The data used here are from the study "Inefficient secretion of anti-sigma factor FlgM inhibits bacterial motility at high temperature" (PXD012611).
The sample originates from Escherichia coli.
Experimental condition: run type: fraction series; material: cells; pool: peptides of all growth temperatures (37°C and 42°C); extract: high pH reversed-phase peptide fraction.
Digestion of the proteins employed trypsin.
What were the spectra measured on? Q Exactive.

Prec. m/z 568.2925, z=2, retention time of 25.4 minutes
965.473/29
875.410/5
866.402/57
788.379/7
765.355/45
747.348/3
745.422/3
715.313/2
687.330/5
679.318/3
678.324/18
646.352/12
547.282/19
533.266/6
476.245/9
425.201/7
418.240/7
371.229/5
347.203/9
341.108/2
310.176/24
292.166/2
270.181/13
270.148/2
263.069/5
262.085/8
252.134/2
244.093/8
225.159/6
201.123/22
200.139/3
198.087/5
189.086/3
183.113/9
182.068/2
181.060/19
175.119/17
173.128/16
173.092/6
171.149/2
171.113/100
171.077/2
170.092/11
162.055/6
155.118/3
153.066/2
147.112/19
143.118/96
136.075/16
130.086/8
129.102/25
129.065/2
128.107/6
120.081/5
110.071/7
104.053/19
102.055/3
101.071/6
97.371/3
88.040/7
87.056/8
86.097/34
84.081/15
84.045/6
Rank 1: AVVTSMAETAR - very strong, 99%
Formula: C46H82N14O17S
Calculated monoisotopic mass: 1134.5703 Da
Mass error: +0.1 ppm
Explained intensity: 60%
Bonds covered: 8 of 10
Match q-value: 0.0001
Organism: Escherichia coli
Precursor neutral mass: 1134.570 Da
Order not fixed by the main ion series: A1-V2, T9-A10
Fragment assignments:
84.045  E-H2O immonium
102.055  E immonium
104.053  M immonium
143.118  a2
171.077  TS-H2O internal
171.113  b2
173.092  TA internal
173.128  VT-CO internal
175.119  y1
183.113  VT-H2O internal
189.086  TS internal
201.123  VT internal
270.181  b3
347.203  y3
371.229  b4
476.245  y4
547.282  y5
678.324  y6
747.348  y7-H2O
765.355  y7
866.402  y8
965.473  y9
Probably co-isolated: NM[Oxidation]STYVDYK (2+), giving y1 147.112, b2 262.085, y2 310.176, y3 425.201, y5 687.330, y6 788.379, y7 875.410